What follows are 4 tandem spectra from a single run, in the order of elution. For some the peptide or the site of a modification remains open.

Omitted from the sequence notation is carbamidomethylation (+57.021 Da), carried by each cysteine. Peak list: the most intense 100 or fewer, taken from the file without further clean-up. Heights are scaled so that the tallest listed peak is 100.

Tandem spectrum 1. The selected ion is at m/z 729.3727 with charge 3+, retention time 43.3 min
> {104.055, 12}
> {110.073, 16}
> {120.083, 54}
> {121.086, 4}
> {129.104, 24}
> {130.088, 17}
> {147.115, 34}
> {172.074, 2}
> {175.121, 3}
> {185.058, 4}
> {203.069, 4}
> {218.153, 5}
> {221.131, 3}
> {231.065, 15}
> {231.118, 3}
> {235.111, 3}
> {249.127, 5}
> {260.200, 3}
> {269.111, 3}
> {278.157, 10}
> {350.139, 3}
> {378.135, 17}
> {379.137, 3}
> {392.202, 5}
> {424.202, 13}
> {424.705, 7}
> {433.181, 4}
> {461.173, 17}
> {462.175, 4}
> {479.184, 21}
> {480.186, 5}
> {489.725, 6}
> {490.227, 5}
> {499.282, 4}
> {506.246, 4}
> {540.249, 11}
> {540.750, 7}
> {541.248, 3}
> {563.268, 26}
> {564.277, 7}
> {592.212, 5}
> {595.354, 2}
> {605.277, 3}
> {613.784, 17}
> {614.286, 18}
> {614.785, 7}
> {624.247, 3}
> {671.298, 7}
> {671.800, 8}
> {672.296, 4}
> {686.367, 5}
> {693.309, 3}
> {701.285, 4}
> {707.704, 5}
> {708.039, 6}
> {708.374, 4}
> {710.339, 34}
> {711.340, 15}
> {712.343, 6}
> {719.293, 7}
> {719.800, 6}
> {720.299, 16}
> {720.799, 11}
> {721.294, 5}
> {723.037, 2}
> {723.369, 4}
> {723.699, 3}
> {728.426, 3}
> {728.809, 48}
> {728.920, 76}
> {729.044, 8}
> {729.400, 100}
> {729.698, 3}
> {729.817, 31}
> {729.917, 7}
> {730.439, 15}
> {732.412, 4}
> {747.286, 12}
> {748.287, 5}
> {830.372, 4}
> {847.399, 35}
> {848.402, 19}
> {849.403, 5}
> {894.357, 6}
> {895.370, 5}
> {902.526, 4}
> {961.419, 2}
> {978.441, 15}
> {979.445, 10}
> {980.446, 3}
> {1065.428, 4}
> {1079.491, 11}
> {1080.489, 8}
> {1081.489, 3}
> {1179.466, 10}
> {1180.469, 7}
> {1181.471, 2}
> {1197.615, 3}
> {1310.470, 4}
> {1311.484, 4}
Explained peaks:
y1 +K: 147.115
y2 +A: 218.153
y5 +TYL: 595.354
y6 +H: 732.412
y8 +GL: 902.526
b2 +GN: 172.074
b6: 624.247
y1-18: 129.104
y1-17: 130.088
prec-64^3+: 707.704
prec-18^3+: 723.037
prec-17^3+: 723.369
M immonium: 104.055
H immonium: 110.073
prec-64^3+ M+1: 708.039
prec-64^3+ M+2: 708.374
prec-17^3+ M+1: 723.699
Plausible peptides:
- GNDEAHTIGLGAM(ox)GLHTYLAK at M+1 - probable, 90%
Formula: C94H149N27O31S | Matched intensity: 14% | Observed mass: 2185.096 Da (M+1 peak)

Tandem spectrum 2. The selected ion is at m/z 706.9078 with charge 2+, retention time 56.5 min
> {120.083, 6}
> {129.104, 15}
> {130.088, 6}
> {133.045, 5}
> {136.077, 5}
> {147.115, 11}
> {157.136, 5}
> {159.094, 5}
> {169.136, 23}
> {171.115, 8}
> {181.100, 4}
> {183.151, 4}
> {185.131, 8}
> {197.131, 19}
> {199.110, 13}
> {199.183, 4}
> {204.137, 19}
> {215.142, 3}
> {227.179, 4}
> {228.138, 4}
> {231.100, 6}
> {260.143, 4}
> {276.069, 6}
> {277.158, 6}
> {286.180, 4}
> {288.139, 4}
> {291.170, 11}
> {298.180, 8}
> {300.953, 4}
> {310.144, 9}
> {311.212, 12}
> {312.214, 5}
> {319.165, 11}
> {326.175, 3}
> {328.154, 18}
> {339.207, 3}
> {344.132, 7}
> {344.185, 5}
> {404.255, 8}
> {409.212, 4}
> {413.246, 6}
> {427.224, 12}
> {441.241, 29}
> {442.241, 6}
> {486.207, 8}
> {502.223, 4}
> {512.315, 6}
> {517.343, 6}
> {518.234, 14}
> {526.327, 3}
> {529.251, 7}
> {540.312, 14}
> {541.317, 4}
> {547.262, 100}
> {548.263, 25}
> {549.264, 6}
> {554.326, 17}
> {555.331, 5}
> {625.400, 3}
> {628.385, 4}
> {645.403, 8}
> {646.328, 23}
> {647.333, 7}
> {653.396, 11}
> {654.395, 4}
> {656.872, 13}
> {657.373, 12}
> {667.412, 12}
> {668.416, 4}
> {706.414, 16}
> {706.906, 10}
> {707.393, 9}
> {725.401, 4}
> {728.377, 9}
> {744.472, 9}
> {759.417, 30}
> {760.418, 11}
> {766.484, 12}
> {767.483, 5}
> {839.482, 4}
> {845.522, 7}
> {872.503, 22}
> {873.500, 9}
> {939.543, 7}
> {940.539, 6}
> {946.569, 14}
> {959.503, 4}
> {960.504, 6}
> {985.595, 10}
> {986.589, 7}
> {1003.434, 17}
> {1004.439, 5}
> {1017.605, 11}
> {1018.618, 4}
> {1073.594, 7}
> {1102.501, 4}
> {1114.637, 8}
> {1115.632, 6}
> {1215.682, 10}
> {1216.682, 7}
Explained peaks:
y1 +K: 147.115
y2 +G: 204.137
y3 +D: 319.165
y5 +PM: 547.262
y6 +V: 646.328
y7 +L: 759.417
y8 +I: 872.503
y9 +L: 985.595
y10 +E: 1114.637
y11 +T: 1215.682
y12^2+ +P: 656.872
b2 +VP: 197.131
b3 +T: 298.180
b4 +E: 427.224
b5 +L: 540.312
b6 +I: 653.396
b7 +L: 766.484
y1-18: 129.104
y1-17: 130.088
y5-18: 529.251
b4-18: 409.212
a2: 169.136
a5: 512.315
a6: 625.400
PT-28 internal: 171.115
PT-18 internal: 181.100
PT internal: 199.110
LI-28 internal: 199.183
LI internal: 227.179
TE internal: 231.100
PTE-18 internal: 310.144
TEL-18 internal: 326.175
PTE internal: 328.154
PMD internal: 344.132
TEL internal: 344.185
PTEL internal: 441.241
PTELI internal: 554.326
PTELIL internal: 667.412
PTEL internal M+1: 442.241
b5 M+1: 541.317
y5 M+1: 548.263
y5 M+2: 549.264
PTELI internal M+1: 555.331
y6 M+1: 647.333
b6 M+1: 654.395
y12^2+ M+1: 657.373
PTELIL internal M+1: 668.416
y7 M+1: 760.418
b7 M+1: 767.483
y8 M+1: 873.500
y10 M+1: 1115.632
y11 M+1: 1216.682
Plausible peptides:
- VPTELILVPMDGK at M+1 - confident, 99%
Formula: C64H110N14O19S | Matched intensity: 67% | Observed mass: 1411.801 Da (M+1 peak)

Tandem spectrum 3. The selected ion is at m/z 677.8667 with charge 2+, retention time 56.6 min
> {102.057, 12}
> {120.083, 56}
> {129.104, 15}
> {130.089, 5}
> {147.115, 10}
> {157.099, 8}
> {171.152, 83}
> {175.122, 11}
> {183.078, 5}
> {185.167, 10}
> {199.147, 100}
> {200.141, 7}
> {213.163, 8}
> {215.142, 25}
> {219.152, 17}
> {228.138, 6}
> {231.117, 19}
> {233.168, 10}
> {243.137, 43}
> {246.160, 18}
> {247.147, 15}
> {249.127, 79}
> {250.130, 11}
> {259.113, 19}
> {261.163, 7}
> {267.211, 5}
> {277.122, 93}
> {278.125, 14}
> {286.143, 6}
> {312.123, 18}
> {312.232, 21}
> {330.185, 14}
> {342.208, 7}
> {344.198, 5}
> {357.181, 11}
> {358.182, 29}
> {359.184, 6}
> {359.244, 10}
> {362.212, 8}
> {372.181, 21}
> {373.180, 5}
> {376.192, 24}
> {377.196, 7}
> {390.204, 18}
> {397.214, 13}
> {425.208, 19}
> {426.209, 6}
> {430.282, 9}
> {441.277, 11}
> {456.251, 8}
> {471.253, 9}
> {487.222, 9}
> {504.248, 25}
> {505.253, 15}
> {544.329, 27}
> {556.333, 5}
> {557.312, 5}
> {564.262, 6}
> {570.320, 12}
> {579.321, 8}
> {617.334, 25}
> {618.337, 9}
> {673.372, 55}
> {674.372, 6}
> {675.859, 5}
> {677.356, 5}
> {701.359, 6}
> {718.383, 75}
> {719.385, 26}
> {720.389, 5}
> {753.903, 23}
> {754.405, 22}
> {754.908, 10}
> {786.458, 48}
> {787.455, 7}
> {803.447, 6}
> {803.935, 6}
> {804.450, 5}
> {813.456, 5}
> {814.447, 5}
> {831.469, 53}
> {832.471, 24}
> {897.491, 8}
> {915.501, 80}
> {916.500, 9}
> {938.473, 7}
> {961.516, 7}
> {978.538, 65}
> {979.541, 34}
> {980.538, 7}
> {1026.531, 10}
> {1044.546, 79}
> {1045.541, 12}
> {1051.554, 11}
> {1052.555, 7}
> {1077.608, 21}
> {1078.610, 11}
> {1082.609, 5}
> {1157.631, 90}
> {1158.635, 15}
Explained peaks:
y1 +K: 147.115
y3 +NE: 390.204
y4 +N: 504.248
y5 +L: 617.334
y6 +T: 718.383
y7 +L: 831.469
y8 +F: 978.538
y9 +V: 1077.608
b2 +EF: 277.122
b3 +V: 376.192
y1-18: 129.104
y1-17: 130.089
y3-17: 373.180
y4-17: 487.222
y6-17: 701.359
y7-18: 813.456
y7-17: 814.447
y8-17: 961.516
b2-18: 259.113
b3-18: 358.182
a1: 102.057
a2: 249.127
FLT internal: 362.212
F immonium: 120.083
a2 M+1: 250.130
b2 M+1: 278.125
b3-18 M+1: 359.184
b3 M+1: 377.196
y4 M+1: 505.253
y5 M+1: 618.337
y6 M+1: 719.385
y6 M+2: 720.389
y7 M+1: 832.471
y8 M+1: 979.541
y8 M+2: 980.538
y9 M+1: 1078.610
Plausible peptides:
- EFVFLTLNNEK at M+1 - confident, 99%
Formula: C63H96N14O19 | Matched intensity: 41% | Observed mass: 1353.719 Da (M+1 peak)

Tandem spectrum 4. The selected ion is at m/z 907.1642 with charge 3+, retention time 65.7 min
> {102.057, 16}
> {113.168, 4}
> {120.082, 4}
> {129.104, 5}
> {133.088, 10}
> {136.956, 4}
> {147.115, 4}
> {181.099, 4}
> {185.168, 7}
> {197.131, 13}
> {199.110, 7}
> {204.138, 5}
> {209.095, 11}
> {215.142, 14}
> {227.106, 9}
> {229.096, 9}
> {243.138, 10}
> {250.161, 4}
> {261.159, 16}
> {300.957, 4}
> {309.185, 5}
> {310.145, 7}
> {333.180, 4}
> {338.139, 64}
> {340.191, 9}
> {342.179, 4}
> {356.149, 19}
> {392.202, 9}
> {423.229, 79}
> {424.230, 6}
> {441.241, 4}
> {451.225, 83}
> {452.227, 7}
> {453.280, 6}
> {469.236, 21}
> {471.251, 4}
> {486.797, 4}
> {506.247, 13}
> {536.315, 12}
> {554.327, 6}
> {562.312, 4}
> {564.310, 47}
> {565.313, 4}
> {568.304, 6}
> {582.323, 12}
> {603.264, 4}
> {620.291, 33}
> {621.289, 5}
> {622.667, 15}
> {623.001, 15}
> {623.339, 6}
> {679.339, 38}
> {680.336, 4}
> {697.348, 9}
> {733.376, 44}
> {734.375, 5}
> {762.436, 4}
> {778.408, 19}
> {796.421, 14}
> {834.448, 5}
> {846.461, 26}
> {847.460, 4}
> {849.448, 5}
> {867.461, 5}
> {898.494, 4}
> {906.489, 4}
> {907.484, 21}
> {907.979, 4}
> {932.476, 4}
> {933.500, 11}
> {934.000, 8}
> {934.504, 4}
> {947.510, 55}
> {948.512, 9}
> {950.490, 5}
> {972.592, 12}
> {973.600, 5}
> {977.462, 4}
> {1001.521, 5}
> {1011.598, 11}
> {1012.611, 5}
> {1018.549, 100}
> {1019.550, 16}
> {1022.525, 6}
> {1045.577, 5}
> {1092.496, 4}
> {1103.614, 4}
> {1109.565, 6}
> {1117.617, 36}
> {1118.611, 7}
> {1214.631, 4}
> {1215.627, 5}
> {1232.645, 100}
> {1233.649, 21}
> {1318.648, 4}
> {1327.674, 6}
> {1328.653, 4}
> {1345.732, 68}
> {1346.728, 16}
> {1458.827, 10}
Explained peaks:
y1 +K: 147.115
y3 +AD: 333.180
y10: 1022.525
y11 +S: 1109.565
b10: 1011.598
y1-18: 129.104
b9-17^2+: 441.241
E immonium: 102.057
F immonium: 120.082
Plausible peptides:
- KIAGIATNEIPGILSMSGGFISDIADK at M+1 - unlikely, 35%
- another sequence or form - likely, 65%
Observed mass: 2718.471 Da (M+1 peak)

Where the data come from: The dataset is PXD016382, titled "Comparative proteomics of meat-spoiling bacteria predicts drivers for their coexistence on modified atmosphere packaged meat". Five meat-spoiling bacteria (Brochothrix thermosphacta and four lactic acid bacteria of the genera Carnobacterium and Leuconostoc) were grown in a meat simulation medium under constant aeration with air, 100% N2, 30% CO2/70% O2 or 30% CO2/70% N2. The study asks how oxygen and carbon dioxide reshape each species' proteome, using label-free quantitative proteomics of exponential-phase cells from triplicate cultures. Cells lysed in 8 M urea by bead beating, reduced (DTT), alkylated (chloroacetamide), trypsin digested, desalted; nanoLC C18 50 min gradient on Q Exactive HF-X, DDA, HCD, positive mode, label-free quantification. Conditions of this sample: material: bacterial cells; medium: meat simulation medium; time: exponential growth phase. Proteolytic enzyme: trypsin. Mass spectrometer Q Exactive HF-X, fragmentation HCD.